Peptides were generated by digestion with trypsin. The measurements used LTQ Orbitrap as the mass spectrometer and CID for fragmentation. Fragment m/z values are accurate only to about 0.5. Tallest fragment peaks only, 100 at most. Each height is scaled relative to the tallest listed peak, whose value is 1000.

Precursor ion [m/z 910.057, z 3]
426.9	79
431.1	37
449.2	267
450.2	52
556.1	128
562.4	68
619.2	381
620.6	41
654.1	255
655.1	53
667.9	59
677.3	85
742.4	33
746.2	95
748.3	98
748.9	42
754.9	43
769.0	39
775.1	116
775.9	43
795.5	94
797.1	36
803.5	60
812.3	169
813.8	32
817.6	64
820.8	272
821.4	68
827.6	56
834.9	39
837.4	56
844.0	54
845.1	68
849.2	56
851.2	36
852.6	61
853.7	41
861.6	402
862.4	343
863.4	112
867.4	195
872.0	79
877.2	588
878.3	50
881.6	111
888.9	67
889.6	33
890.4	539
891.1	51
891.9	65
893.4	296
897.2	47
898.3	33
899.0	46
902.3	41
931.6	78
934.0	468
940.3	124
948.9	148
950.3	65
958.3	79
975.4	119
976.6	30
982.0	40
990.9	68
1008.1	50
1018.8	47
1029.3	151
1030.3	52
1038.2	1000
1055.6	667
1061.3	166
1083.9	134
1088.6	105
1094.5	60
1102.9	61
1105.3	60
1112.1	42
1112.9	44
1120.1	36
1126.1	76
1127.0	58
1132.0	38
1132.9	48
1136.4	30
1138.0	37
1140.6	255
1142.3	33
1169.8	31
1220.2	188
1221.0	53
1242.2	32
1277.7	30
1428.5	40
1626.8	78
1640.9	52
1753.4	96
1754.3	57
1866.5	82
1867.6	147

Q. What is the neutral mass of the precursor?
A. It is 2727.149 Da, since (m/z − 1.00728) × 3 gives that value.

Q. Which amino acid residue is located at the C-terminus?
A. R, that is, arginine.

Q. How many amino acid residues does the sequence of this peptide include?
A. Its length is 22 residues.

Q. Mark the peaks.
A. 449.2 is y3; 619.2 is y5; 748.3 is y6; 975.4 is y8; 1088.6 is y9; 754.9 is y12^2; 890.4 is y14^2; 940.3 is y15^2; 1038.2 is y17^2; 654.1 is b5; 1105.3 is b9; 820.8 is b13^2; 1753.4 is b14; 934.0 is b15^2; 990.9 is b16^2; 1055.6 is b17^2; 1083.9 is b18^2; 1140.6 is b19^2; 1277.7 is b21^2; 431.1 is y3-H2O; 881.6 is y14-H2O^2; 556.1 is b5-H3PO4; 746.2 is y12-H2O^2 or y12-NH3^2; 1029.3 is y17-H2O^2 or y17-NH3^2; 1220.2 is b10 or b20^2; 450.2 is y3 isotope; 655.1 is b5 isotope; 976.6 is y8 isotope; 1754.3 is b14 isotope

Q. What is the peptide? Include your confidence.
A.
1. [Gln->pyro-Glu]-QDS[Phospho]MEPVVRDPC[Carbamidomethyl]YLINEGIC[Carbamidomethyl]NR	99%

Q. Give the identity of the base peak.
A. The peak at m/z 1038.2 is assigned to y17^2, which represents the last 17 residues (PVVRDPCYLINEGICNR), charge 2+.

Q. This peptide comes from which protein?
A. Isoform 3 of TSC22 domain family protein 3 (Tsc22d3, Q9Z2S7-3), residues 69 to 90 (not unique: other genes encoding it, 1).

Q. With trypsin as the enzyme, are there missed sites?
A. 1; cleavage was missed after R9.

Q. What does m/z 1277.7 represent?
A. The identity of the m/z 1277.7 peak is b21^2: the first 21 residues (QDSMEPVVRDPCYLINEGICN), charge 2+.